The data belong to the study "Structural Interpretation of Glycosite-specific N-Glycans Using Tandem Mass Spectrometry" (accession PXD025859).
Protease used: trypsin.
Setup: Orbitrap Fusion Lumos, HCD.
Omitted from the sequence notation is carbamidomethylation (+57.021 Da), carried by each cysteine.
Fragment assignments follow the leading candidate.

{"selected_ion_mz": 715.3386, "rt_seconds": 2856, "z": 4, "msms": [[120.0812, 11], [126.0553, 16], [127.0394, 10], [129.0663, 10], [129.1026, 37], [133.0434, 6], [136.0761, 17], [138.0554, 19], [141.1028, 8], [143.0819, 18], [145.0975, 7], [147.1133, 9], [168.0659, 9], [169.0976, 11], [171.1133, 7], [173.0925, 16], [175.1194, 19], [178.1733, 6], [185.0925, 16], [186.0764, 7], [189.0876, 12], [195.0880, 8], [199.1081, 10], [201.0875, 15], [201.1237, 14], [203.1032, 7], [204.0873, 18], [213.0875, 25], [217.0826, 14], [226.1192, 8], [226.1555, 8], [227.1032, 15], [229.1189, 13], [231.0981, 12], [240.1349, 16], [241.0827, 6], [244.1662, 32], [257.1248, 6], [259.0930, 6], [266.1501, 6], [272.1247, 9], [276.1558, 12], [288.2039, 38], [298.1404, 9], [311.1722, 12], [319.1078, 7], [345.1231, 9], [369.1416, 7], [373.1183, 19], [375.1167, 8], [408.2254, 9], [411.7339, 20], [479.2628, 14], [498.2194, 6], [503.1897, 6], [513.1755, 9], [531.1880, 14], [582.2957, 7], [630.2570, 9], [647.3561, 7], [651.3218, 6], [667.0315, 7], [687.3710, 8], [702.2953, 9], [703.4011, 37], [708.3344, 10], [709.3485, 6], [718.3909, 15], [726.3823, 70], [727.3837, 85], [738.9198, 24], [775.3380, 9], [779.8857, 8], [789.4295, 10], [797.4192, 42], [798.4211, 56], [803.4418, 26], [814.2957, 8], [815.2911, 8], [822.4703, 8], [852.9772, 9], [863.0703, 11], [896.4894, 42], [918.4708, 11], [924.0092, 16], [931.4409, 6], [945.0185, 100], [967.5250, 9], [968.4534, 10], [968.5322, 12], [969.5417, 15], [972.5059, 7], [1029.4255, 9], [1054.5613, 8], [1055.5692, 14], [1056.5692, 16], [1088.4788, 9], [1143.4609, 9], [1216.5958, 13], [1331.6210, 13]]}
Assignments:
147.1133 → y1
244.1662 → y2
687.3710 → y6
972.5059 → y9
779.8857 → y14++
143.0819 → b2
272.1247 → b3
129.1026 → y1-H2O
226.1555 → y2-H2O
Candidates, best first:
- AAQ(+0.98)PPTETAESSQAEEEKDAVDEAKPK selected as M+1, low, 45%
- AAQPPTETAESSQ(+0.98)AEEEKDAVDEAKPK selected as M+1, very low, 20%
- AAQ(+0.98)PPTETAESSQ(+0.98)AEEEKDAVDEAKPK, very low, 15%
From protein: Neuromodulin (Gap43, P06837) | Residues: 182-208 | Protein's organism: Mus musculus | Measured neutral mass: 2857.325 Da (M+1 peak)